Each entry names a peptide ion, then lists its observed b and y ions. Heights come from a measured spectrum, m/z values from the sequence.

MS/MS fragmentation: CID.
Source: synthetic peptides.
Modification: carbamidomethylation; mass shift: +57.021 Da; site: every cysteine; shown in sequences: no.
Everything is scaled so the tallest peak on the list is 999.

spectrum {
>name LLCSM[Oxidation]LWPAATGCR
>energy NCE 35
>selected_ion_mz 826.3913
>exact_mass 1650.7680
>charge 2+
m/z height Annotation
335.150 17 y2+
366.677 1 y7++
387.206 21 b3+
392.171 53 y3+
474.238 6 b4+
493.219 132 y4+
516.258 4 y9++
564.256 72 y5+
621.273 37 b5+
633.292 3 y11++
635.293 27 y6+
713.307 93 y12++
732.346 999 y7+
734.358 199 b6+
769.849 20 y13++
918.425 248 y8+
920.437 496 b7+
1017.490 16 b8+
1031.509 70 y9+
1088.527 39 b9+
1159.564 81 b10+
1178.545 19 y10+
1260.612 39 b11+
1265.577 46 y11+
1317.633 15 b12+
1425.607 6 y12+
1477.664 10 b13+
}

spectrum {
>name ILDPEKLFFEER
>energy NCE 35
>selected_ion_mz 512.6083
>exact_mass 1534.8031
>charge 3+
m/z height Annotation
175.119 1 y1+
217.106 1 y3++
227.175 74 b2+
290.640 8 y4++
304.162 8 y2+
342.202 53 b3+
348.700 1 b6++
364.174 8 y5++
405.242 4 b7++
420.716 2 y6++
433.204 13 y3+
439.255 1 b4+
478.776 16 b8++
484.764 3 y7++
549.285 3 y8++
552.310 3 b9++
568.298 2 b5+
580.273 30 y4+
597.811 180 y9++
616.832 3 b10++
655.325 999 y10++
681.353 2 b11++
696.393 4 b6+
711.867 113 y11++
727.341 8 y5+
809.477 8 b7+
840.425 4 y6+
956.545 4 b8+
968.520 2 y7+
1097.563 1 y8+
1103.614 1 b9+
1194.615 1 y9+
}

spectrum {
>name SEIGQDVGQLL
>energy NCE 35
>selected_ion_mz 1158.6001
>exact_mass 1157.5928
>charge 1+
m/z height Annotation
330.166 4 b3+
373.245 5 y3+
387.187 5 b4+
430.266 12 y4+
515.246 27 b5+
529.334 44 y5+
630.273 38 b6+
644.361 39 y6+
729.341 285 b7+
772.420 18 y7+
786.363 87 b8+
829.441 117 y8+
914.421 489 b9+
942.525 215 y9+
1027.505 999 b10+
1071.568 11 y10+
}

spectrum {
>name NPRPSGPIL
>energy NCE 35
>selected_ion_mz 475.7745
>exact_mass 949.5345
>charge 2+
m/z height Annotation
212.103 7 b2+
233.132 9 b4++
245.186 4 y2+
305.159 2 b6++
342.239 26 y3+
353.685 399 b7++
368.204 109 b3+
370.227 7 y7++
399.260 16 y4+
410.227 999 b8++
418.753 71 y8++
465.257 4 b4+
486.292 1 y5+
552.289 19 b5+
583.345 119 y6+
609.310 62 b6+
706.363 11 b7+
739.446 22 y7+
819.447 120 b8+
836.499 3 y8+
}

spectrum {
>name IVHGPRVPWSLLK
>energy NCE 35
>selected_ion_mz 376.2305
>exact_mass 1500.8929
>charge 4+
m/z height Annotation
147.113 54 y1+
187.144 40 y3++
204.124 4 b4++
213.160 19 b2+
230.660 48 y4++
252.650 1 b5++
260.197 115 y2+
286.177 3 b8+++
323.700 6 y5++
330.701 9 b6++
333.543 13 y8+++
348.203 687 b9+++
350.219 16 b3+
365.894 18 y9+++
377.214 1 b10+++
380.235 9 b7++
384.901 8 y10+++
407.240 7 b4+
414.908 8 b11+++
421.760 1 y7++
428.761 62 b8++
430.587 41 y11+++
452.603 999 b12+++
460.313 250 y4+
463.610 152 y12+++
499.811 7 y8++
504.293 5 b5+
521.801 82 b9++
548.337 12 y9++
565.317 102 b10++
576.848 7 y10++
621.859 16 b11++
645.378 1 y11++
646.392 4 y5+
660.394 1 b6+
678.401 1 b12++
759.462 1 b7+
}

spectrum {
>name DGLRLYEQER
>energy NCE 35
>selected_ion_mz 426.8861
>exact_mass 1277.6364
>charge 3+
m/z height Annotation
152.584 1 y2++
173.056 85 b2+
175.119 124 y1+
216.614 55 y3++
221.624 18 b4++
278.166 49 b5++
281.135 91 y4++
286.140 91 b3+
304.162 242 y2+
359.698 269 b6++
362.667 164 y5++
419.209 17 y6++
424.219 1 b7++
432.220 579 y3+
442.241 78 b4+
488.248 173 b8++
497.259 993 y7++
552.770 52 b9++
553.801 999 y8++
555.325 173 b5+
561.263 753 y4+
582.312 97 y9++
718.388 126 b6+
724.326 72 y5+
837.410 10 y6+
847.431 34 b7+
975.489 1 b8+
}

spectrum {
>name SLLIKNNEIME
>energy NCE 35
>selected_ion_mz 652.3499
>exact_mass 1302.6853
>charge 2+
m/z height Annotation
201.123 39 b2+
278.197 8 b5++
279.101 350 y2+
314.207 168 b3+
335.218 2 b6++
392.185 68 y3+
392.240 68 b7++
427.292 135 b4+
439.208 2 y7++
456.761 38 b8++
495.750 13 y8++
513.303 164 b9++
521.228 75 y4+
552.292 223 y9++
555.386 33 b5+
578.823 464 b10++
608.834 15 y10++
635.271 92 y5+
669.429 19 b6+
749.313 62 y6+
783.472 33 b7+
877.408 335 y7+
912.515 214 b8+
990.492 199 y8+
1025.599 999 b9+
1103.577 88 y9+
1156.639 113 b10+
}

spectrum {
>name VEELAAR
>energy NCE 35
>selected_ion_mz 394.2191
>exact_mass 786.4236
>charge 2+
m/z height Annotation
175.119 26 y1+
229.118 525 b2+
246.156 53 y2+
280.164 6 y5++
317.193 139 y3+
344.685 18 y6++
358.161 121 b3+
430.277 178 y4+
471.245 67 b4+
542.282 32 b5+
559.320 999 y5+
613.319 15 b6+
688.362 84 y6+
}

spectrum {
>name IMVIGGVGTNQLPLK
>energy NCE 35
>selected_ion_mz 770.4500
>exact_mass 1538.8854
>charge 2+
m/z height Annotation
245.132 119 b2+
260.197 16 y2+
344.200 215 b3+
357.250 644 y3+
407.245 1 y7++
457.284 107 b4+
470.334 179 y4+
485.290 5 y9++
513.801 9 y10++
514.306 93 b5+
542.311 27 y11++
571.327 100 b6+
598.854 235 y12++
648.388 306 y13++
670.396 420 b7+
712.435 146 y6+
713.908 65 y14++
727.417 112 b8+
813.483 195 y7+
828.465 57 b9+
870.504 999 y8+
942.508 34 b10+
969.573 147 y9+
1026.594 407 y10+
1070.566 161 b11+
1083.616 915 y11+
1183.650 829 b12+
1196.700 327 y12+
1280.703 10 b13+
1295.768 105 y13+
1393.787 77 b14+
1426.809 1 y14+
}

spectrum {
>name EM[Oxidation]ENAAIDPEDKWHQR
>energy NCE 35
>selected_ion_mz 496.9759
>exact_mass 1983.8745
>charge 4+
m/z height Annotation
147.417 4 y3+++
152.092 1 y2++
175.119 6 y1+
209.443 7 y4+++
220.622 4 y3++
252.142 31 y5+++
277.085 12 b2+
303.178 12 y2+
313.662 19 y4++
365.849 748 y8+++
377.709 74 y5++
404.191 486 y9+++
406.128 9 b3+
435.222 36 y6++
440.236 31 y3+
441.886 338 y10+++
465.565 332 y11+++
489.244 332 y12+++
499.744 5 y7++
520.171 22 b4+
548.270 999 y8++
591.208 131 b5+
604.262 4 b15+++
605.784 863 y9++
619.285 59 y15+++
626.316 33 y4+
662.245 895 b6+
662.326 895 y10++
680.290 22 b12++
697.844 125 y11++
733.363 23 y12++
754.411 5 y5+
775.329 23 b7+
790.384 6 y13++
841.859 1 b14++
869.438 3 y6+
890.356 18 b8+
998.480 1 y7+
1116.451 1 b10+
1231.478 1 b11+
}

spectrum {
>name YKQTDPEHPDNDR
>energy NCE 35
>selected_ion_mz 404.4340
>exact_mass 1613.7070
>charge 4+
m/z height Annotation
146.586 1 b2++
175.119 24 y1+
202.598 2 y3++
260.112 4 y4++
261.140 9 b4++
290.146 2 y2+
292.166 19 b2+
308.638 138 y5++
318.653 504 b5++
327.146 238 y8+++
333.823 4 b8+++
365.488 15 y9+++
366.173 6 b9+++
367.179 4 b6++
377.167 48 y6++
399.171 2 y10+++
404.189 1 y3+
420.224 10 b3+
431.701 1 b7++
441.689 18 y7++
441.857 18 y11+++
484.555 93 y12+++
490.215 999 y8++
500.230 49 b8++
519.216 7 y4+
521.272 12 b4+
547.729 30 y9++
548.757 6 b9++
598.252 6 y10++
606.270 1 b10++
616.269 28 y5+
636.299 42 b5+
662.282 2 y11++
663.291 3 b11++
726.329 1 y12++
753.327 6 y6+
862.394 1 b7+
882.370 1 y7+
979.423 1 y8+
}

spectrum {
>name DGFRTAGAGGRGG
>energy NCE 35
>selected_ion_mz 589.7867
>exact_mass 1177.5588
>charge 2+
m/z height Annotation
173.056 1 b2+
266.135 1 y7++
320.124 22 b3+
346.183 4 y4+
352.178 1 y9++
353.169 1 b7++
403.205 9 y5+
417.199 3 b9++
430.228 3 y10++
474.242 9 y6+
476.225 14 b4+
503.762 8 y11++
523.760 60 b11++
531.263 23 y7+
532.273 999 y12++
552.271 33 b12++
577.273 3 b5+
602.300 17 y8+
648.310 6 b6+
703.348 28 y9+
705.331 3 b7+
776.369 8 b8+
833.390 3 b9+
859.449 15 y10+
890.411 6 b10+
1006.518 1 y11+
1046.513 1 b11+
}

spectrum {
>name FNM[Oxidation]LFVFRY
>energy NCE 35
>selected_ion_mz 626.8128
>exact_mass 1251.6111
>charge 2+
m/z height Annotation
182.081 7 y1+
262.119 186 b2+
292.663 1 y4++
338.182 403 y2+
366.197 5 y5++
409.154 357 b3+
485.251 863 y3+
496.257 258 y7++
522.238 527 b4+
536.276 999 b8++
553.279 118 y8++
584.319 806 y4+
669.307 239 b5+
731.388 939 y5+
768.375 225 b6+
844.472 571 y6+
915.443 119 b7+
991.507 322 y7+
1071.544 39 b8+
1105.550 15 y8+
}

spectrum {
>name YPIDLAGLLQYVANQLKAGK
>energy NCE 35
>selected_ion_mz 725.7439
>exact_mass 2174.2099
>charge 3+
m/z height Annotation
204.134 8 y2+
261.123 67 b2+
275.171 90 y3+
322.708 14 y6++
374.207 71 b3+
403.266 71 y4+
415.248 24 y8++
464.782 133 y9++
489.234 233 b4+
516.350 90 y5+
546.314 80 y10++
602.318 170 b5+
610.343 113 y11++
644.409 999 y6+
666.885 113 y12++
673.356 236 b6+
730.377 7 b7+
751.938 399 y14++
758.452 585 y7+
787.457 693 y15++
829.489 321 y8+
843.999 366 y16++
901.512 976 y17++
928.557 146 y9+
951.030 32 b17++
956.545 33 b9+
958.054 995 y18++
986.549 261 b18++
1006.581 164 y19++
1015.060 65 b19++
1084.604 205 b10+
1091.621 147 y10+
1219.679 6 y11+
1247.667 88 b11+
1346.735 18 b12+
1417.773 8 b13+
1659.874 4 b15+
1772.958 14 b16+
}